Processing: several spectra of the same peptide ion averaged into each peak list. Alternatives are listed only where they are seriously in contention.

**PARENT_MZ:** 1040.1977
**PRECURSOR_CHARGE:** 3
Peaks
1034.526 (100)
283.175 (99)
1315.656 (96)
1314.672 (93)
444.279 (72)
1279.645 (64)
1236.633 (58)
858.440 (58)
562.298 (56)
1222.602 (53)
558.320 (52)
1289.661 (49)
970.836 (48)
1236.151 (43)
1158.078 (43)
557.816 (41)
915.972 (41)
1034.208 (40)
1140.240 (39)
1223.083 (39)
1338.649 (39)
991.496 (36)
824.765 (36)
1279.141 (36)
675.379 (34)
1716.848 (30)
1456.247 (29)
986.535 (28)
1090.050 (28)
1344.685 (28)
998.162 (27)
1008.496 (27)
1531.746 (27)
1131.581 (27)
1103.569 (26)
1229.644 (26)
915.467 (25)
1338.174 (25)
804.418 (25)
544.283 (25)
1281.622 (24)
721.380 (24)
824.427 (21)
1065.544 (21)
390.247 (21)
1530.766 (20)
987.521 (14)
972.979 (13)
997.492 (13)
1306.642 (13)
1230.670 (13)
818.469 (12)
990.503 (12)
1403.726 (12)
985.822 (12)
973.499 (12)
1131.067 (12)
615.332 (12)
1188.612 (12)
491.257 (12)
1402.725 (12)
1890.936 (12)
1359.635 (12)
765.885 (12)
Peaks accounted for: 283.175 = internal-PGK, 444.279 = y4, 491.257 = b5, 544.283 = b6-H2O, 557.816 = y9^2, 558.320 = y5, 562.298 = b6, 615.332 = y10^2, 675.379 = b7, 721.380 = y6, 765.885 = y12^2, 804.418 = b8, 858.440 = y7, 915.467 = y14^2, 915.972 = y14^2 13C, 970.836 = y24^3, 972.979 = y15^2, 986.535 = y8, 990.503 = b9, 1008.496 = y16^2, 1034.526 = prec-NH3^3, 1103.569 = b10, 1131.067 = b19^2, 1131.581 = b19^2 13C, 1158.078 = y18^2, 1222.602 = y19^2, 1223.083 = y19^2 13C, 1229.644 = y10, 1279.141 = y20^2, 1279.645 = y20^2 13C, 1289.661 = b12, 1314.672 = y21^2, 1344.685 = y11, 1402.725 = b13, 1403.726 = b13 13C, 1530.766 = y12, 1531.746 = y12 13C, 1716.848 = y13
Possible peptides:
- Q[Gln->pyro-Glu]PPGKALEWLADIWWDDKKHYNPSLK (prob. 99%)
Modifications: cyclisation to pyroglutamate on Q1; Formula: C148H212N36O39; Matched intensity: 67%; Order not fixed by the main ion series: Q1-P2, P3-K5, P23-K26

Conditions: For these spectra the fragmentation method was HCD.